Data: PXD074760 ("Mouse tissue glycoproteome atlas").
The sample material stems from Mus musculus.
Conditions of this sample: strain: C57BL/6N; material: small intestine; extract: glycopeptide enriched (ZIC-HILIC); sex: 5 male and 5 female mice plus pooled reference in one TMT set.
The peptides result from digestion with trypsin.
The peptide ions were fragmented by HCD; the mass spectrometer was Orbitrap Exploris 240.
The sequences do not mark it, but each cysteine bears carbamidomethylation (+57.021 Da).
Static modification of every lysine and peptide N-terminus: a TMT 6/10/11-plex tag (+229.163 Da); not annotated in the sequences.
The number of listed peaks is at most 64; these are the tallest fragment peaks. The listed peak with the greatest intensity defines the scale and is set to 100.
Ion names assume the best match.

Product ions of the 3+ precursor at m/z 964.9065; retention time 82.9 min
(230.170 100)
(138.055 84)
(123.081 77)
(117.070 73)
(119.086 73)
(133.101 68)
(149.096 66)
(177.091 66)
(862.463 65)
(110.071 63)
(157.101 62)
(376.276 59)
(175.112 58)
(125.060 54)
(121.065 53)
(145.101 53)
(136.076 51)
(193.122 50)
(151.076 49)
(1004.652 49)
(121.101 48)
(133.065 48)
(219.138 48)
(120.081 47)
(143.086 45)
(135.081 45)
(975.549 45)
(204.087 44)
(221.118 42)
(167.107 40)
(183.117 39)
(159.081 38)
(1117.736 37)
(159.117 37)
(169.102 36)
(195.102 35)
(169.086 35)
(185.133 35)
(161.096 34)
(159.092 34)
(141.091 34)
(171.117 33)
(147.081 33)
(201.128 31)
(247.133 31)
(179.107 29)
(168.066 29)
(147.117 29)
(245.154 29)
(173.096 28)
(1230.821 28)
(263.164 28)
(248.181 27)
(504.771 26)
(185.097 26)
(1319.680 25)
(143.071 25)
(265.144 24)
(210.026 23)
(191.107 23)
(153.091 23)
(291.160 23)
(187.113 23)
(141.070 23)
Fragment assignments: 120.08 imm F, 230.17 whole tag, 376.28 y1, 862.46 b7, 975.55 b8, 1004.65 y5, 1117.74 y6, 1230.82 y7, 1319.68 b11
Candidates, best first:
1. FVGGSGQISEQIMVLLGDKVK, fairly high
Modified residues: only the fixed ones
Chemical formula: C122[13C]12H225N28[15N]3O36S
Error: +7.4 ppm
Share of listed intensity explained: 17%
Bond coverage: 7 of 20
Protein: Amine oxidase [flavin-containing] A (Maoa, Q64133)
Location: 219-239
Taxon: Mus musculus
Neutral mass: 2891.698 Da